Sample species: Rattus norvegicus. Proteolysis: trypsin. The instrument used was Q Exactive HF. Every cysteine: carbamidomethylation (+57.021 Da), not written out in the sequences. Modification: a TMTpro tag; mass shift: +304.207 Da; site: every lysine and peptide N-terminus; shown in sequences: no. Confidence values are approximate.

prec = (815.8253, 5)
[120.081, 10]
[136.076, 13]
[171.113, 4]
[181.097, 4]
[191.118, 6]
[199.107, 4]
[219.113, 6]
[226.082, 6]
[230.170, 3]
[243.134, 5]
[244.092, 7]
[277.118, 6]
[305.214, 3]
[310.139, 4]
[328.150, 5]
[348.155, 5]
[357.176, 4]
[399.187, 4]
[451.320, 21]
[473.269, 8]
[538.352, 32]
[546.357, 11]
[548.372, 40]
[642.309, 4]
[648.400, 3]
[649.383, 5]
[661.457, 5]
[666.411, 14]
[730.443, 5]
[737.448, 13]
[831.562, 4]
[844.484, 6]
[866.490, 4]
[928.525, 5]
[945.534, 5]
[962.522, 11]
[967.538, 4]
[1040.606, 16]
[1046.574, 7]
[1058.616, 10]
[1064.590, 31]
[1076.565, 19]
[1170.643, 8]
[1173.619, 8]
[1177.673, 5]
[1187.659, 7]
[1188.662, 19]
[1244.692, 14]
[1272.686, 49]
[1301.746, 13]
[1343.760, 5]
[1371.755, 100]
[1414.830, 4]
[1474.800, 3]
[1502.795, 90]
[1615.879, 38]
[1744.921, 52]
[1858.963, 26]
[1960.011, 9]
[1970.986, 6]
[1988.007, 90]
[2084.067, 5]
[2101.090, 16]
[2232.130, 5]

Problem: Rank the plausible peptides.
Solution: SAIRDDNPVVMLENELMYGVAFELPTEAQSK (confident, 99%)

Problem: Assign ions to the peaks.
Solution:
imm(F) 120.081
imm(Y) 136.076
int(VA) 171.113
int(PT-H2O) 181.097
int(AF-CO) 191.118
int(PT) 199.107
int(AF) 219.113
int(EN-H2O) 226.082
int(LE) 243.134
int(EN) 244.092
int(FE) 277.118
cleaved tag 305.214
int(PTE-H2O) 310.139
int(PTE) 328.150
int(AFE) 348.155
int(LEN) 357.176
int(PTEA) 399.187
y1 451.320
y2 538.352
a3 548.372
y3-H2O 648.400
y3-NH3 649.383
y3 666.411
y4 737.448
y5 866.490
b6 962.522
y6 967.538
y7-H2O 1046.574
y7 1064.590
b7 1076.565
b8 1173.619
y8 1177.673
a9 1244.692
b9 1272.686
a10 1343.760
b10 1371.755
a11 1474.800
b11 1502.795
b12 1615.879
b13 1744.921
b14 1858.963
a15 1960.011
b15-NH3 1970.986
b15 1988.007
b16-NH3 2084.067
b16 2101.090
b17 2232.130